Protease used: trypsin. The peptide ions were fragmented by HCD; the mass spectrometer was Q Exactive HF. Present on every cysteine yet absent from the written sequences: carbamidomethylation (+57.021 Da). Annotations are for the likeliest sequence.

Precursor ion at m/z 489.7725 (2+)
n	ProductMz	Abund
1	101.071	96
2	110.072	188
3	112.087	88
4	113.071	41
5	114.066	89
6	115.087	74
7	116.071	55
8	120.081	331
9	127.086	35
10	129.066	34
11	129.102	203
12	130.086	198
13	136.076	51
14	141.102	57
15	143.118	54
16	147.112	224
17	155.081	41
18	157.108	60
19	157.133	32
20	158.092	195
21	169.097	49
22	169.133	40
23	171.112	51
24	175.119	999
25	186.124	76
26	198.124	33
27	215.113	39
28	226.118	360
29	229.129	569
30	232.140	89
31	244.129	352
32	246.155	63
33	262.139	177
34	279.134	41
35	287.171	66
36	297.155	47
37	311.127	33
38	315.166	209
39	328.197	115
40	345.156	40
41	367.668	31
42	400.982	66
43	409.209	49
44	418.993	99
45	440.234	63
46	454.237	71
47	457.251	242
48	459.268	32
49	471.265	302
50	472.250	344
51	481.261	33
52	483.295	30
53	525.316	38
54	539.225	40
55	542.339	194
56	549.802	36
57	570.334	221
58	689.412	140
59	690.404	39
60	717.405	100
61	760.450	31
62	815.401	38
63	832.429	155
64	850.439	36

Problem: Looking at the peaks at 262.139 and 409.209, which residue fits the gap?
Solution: Spacing 147.070 -> phenylalanine (F), residue mass 147.068.

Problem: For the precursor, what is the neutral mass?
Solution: 977.530 Da; that is (m/z − 1.00728) times 2.

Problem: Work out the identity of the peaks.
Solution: 112.09: Imm-R-NH3 | 120.08: Imm-F | 129.10: y1-H2O+ | 130.09: y1-NH3+ | 147.11: y1+ | 229.13: b4++ | 244.13: y2-H2O+ | 262.14: y2+ | 409.21: y3+ | 457.25: b4+ | 481.26: parent-NH3++ | 542.34: a5+ | 570.33: b5+ | 689.41: a6+ | 717.41: b6+ | 815.40: b7-NH3+ | 832.43: b7+

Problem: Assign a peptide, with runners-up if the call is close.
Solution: RSVNIFDK (95%)

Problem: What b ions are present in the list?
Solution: b4, b5, b6 and b7.

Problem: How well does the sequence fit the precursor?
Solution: The calculated m/z equals 489.7720; accordingly, the error equals +1.0 ppm.